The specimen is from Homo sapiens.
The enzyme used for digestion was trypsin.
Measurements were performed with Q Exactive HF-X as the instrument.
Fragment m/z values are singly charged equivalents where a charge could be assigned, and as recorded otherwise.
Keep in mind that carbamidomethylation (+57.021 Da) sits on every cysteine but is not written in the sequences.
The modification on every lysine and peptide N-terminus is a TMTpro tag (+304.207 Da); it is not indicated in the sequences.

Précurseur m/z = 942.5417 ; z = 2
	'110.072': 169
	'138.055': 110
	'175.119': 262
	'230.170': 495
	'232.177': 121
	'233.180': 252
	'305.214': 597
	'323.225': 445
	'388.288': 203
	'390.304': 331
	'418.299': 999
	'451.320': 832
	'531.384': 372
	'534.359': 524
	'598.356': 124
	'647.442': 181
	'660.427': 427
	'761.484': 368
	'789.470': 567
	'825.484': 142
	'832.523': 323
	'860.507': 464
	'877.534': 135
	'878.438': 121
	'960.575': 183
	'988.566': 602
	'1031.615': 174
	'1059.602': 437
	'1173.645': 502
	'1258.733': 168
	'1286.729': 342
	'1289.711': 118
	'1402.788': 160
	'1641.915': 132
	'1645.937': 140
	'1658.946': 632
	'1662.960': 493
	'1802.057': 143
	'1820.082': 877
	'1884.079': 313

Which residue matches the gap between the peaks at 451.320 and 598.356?
Gap of 147.036 observed, consistent with residue mass 147.035 for methionine (M) with oxidation.

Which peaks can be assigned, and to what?
* 305.21 = intact tag
* 390.30 = a1+
* 418.30 = b1+
* 451.32 = y1+
* 531.38 = b2+
* 534.36 = y2-CH4SO+
* 598.36 = y2+
* 647.44 = y3-CH4SO+
* 660.43 = b3+
* 761.48 = y4-CH4SO+
* 789.47 = b4+
* 825.48 = y4+
* 832.52 = y5-CH4SO+
* 860.51 = b5+
* 960.58 = a6+
* 988.57 = b6+
* 1031.62 = y7-CH4SO+
* 1059.60 = b7+
* 1173.65 = b8+
* 1258.73 = a9+
* 1286.73 = b9+
* 1289.71 = y9-CH4SO+
* 1402.79 = y10-CH4SO+
* 1884.08 = parent+

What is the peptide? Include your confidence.
LLEEAQANIM[Oxidation]K
ID confidence: 0.99